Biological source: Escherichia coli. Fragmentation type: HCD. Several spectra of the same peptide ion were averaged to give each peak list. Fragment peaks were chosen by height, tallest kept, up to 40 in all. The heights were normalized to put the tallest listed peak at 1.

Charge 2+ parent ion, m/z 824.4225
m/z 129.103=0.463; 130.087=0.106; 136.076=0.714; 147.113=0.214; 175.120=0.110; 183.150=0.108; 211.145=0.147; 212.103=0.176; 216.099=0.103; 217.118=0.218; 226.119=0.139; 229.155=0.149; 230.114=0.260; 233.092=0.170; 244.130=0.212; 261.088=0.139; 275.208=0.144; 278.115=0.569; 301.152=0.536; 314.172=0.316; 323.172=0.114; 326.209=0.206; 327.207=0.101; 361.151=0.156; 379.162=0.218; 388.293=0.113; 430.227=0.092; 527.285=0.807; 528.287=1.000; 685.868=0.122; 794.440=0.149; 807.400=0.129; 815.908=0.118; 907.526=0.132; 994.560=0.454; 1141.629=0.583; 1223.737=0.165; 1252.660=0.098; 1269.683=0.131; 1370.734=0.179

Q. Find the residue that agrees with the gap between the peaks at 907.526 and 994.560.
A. It works out to 87.034, which fits serine (S) (residue mass 87.032).

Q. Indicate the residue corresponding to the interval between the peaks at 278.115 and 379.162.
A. Gap of 101.047 observed, consistent with residue mass 101.048 for threonine (T).

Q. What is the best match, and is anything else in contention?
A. YNTQFSLNYELKK (confidence 99%)

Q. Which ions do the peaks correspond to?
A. y1 +K 147.113; y2 +K 275.208; y3 +L 388.293; y6 +NYE 794.440; y7 +L 907.526; y8 +S 994.560; y9 +F 1141.629; y10 +Q 1269.683; y11 +T 1370.734; y11²⁺ 685.868; b2 +YN 278.115; b3 +T 379.162; y1-H2O 129.103; y1-NH3 130.087; y10-NH3 1252.660; b2-NH3 261.088; b3-H2O 361.151; p-NH3²⁺ 815.908; internal TQ-H2O 212.103; internal NT 216.099; internal TQ 230.114; imm(Y) 136.076

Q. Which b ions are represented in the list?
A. b2 and b3.

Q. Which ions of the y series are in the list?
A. y1, y2, y3, y6, y7, y8, y9, y10 and y11.